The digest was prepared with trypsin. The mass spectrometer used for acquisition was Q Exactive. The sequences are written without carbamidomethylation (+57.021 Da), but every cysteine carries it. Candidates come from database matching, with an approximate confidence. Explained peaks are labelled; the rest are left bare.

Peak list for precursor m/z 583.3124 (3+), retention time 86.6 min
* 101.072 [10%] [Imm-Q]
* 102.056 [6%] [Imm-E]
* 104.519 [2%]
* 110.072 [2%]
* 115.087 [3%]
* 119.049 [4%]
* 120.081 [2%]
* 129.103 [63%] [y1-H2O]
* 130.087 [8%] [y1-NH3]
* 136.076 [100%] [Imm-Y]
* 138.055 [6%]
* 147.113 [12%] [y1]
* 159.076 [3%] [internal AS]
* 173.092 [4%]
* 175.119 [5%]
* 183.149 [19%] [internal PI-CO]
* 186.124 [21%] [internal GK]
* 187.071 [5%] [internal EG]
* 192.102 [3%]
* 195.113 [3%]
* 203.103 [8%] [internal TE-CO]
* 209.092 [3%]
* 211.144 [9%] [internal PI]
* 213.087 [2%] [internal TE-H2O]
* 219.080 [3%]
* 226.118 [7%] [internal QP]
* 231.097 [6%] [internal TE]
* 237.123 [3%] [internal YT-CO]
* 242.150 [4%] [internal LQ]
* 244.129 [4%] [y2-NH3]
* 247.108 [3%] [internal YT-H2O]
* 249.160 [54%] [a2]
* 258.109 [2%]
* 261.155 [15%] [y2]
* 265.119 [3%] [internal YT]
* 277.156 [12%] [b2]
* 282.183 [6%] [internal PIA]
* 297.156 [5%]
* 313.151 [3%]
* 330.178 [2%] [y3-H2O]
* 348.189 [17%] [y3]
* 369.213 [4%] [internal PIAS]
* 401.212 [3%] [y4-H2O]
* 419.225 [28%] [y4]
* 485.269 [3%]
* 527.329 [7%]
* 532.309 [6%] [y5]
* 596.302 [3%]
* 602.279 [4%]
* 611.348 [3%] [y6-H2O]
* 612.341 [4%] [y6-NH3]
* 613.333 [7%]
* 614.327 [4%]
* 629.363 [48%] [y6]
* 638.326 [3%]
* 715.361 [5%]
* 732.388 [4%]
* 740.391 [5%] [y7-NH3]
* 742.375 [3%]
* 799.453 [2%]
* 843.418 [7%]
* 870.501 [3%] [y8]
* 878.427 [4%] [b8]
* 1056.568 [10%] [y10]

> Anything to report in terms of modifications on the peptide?
No reportable modification.

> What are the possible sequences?
* IYTEGKGELQPIASNK (confidence 99%)

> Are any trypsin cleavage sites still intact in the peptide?
1 missed: after K6.

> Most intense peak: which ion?
m/z 136.076 is labelled Imm-Y, which refers to the immonium ion of tyrosine.